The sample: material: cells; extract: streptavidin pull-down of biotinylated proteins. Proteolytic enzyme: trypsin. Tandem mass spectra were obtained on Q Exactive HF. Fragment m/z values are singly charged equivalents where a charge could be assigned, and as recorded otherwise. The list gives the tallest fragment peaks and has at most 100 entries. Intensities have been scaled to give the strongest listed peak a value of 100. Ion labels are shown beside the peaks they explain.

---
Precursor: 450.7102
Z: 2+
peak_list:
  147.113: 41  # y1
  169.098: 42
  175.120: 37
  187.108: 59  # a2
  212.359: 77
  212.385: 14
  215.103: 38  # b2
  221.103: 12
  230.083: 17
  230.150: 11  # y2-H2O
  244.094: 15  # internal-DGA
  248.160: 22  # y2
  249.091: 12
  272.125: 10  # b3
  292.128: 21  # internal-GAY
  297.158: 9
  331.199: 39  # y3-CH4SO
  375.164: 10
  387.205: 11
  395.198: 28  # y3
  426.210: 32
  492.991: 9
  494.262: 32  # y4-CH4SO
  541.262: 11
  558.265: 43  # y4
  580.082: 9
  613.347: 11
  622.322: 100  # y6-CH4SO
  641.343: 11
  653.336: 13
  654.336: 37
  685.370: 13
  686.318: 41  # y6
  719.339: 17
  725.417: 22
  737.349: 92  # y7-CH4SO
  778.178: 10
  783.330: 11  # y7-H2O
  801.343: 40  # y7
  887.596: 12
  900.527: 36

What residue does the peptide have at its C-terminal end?
The residue is lysine (K).

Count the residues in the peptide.
Number of residues: 8.

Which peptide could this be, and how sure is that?
* VDGAYM(ox)TK, probability 99%